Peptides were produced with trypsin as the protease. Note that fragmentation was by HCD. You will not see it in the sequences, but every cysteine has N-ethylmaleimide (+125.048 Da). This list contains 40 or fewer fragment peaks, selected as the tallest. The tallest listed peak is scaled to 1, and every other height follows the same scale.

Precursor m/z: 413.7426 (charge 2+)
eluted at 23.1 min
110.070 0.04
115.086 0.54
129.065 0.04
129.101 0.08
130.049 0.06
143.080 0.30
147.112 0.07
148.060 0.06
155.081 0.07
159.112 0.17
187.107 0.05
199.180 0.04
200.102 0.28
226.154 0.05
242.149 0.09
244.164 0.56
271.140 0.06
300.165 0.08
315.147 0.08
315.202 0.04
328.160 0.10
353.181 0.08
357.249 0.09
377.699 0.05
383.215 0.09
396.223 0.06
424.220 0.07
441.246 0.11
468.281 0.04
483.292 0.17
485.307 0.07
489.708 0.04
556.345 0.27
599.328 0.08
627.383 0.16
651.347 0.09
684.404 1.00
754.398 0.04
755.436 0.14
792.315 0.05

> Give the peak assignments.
[(147.112, "y1 +K"), (244.164, "y2 +P"), (357.249, "y3 +L"), (485.307, "y4 +Q"), (556.345, "y5 +A"), (627.383, "y6 +A"), (684.404, "y7 +G"), (755.436, "y8 +A"), (143.080, "b2 +AA"), (200.102, "b3 +G"), (271.140, "b4 +A"), (129.101, "y1-H2O"), (226.154, "y2-H2O"), (468.281, "y4-NH3"), (115.086, "a2"), (129.065, "AG internal"), (242.149, "QL internal"), (328.160, "GAAQ internal")]

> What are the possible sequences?
AAGAAQLPK
Confidence in the match: 99%
Competing matches: none